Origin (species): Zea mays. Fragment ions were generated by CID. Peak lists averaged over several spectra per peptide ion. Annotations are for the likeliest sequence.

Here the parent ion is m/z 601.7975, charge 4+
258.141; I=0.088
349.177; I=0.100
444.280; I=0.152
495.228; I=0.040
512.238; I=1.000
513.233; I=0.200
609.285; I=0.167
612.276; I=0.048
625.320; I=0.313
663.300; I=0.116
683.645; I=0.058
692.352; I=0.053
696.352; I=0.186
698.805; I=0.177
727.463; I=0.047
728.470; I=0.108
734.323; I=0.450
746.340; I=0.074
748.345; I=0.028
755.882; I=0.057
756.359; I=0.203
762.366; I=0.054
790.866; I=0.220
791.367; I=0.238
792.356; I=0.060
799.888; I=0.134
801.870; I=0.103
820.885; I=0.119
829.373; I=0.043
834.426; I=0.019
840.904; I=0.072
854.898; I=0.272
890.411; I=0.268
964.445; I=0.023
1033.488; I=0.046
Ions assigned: 349.177 is y(3), 512.238 is y(4), 625.320 is y(5), 696.352 is y(6), 258.141 is b(3), 609.285 is b(6), 756.359 is b(7), 698.805 is b(12)++, 734.323 is b(13)++, 790.866 is b(14)++, 854.898 is b(15)++, 890.411 is b(16)++, 513.233 is y(4) M+1, 791.367 is b(14)++ M+1
Peptide matches:
1. SLGVHDFPYDHQALQAIYSSR [0.99]
Modified residues: none
Chemical formula: C108H158N30O33
Calculated mass: 2403.1608 Da
Cleavages seen: 10 of 20
From protein: Ent-copalyl diphosphate synthase 2, chloroplastic (CPPS2, A0A1D6K6U5)
Protein positions: 218-238
Taxon: Zea mays
Order not shown by the fragments: S1-G3, V4-D6, P8-Q12, S19-R21